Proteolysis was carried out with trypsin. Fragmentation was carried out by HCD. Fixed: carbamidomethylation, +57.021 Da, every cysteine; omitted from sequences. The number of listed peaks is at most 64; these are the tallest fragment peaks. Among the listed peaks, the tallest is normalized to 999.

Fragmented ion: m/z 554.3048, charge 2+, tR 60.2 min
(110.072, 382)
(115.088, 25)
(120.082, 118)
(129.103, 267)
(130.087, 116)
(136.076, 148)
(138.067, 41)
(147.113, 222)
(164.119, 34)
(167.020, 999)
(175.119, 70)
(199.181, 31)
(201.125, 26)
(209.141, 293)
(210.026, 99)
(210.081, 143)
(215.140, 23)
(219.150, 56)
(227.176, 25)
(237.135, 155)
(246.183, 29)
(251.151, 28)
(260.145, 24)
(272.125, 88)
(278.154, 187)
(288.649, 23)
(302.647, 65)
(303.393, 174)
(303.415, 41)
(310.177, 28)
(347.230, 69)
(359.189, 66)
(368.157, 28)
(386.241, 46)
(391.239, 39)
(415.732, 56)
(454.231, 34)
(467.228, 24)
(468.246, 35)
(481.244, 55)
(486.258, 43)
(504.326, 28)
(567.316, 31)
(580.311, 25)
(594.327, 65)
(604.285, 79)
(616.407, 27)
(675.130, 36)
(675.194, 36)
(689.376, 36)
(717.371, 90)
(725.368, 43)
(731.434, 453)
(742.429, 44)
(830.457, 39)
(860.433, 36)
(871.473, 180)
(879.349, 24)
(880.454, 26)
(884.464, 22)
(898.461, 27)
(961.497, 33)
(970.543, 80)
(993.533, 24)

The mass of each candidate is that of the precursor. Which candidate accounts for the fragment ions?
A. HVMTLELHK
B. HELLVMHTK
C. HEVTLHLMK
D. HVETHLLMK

D.

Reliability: very strong, 99%
Explained peaks: imm. H = 110.072; y1-H2O = 129.103; y1-NH3 = 130.087; y1 = 147.113; a2 = 209.141; b2 = 237.135; y2-H2O = 260.145; y2 = 278.154; b5^2 = 302.647; b6^2 = 359.189; internal-ETH = 368.157; y3 = 391.239; b7^2 = 415.732; b4 = 467.228; internal-ETHL = 481.244; y4 = 504.326; b5 = 604.285; a6 = 689.376; b6 = 717.371; y6 = 742.429; b7 = 830.457; y7 = 871.473; b8 = 961.497; y8 = 970.543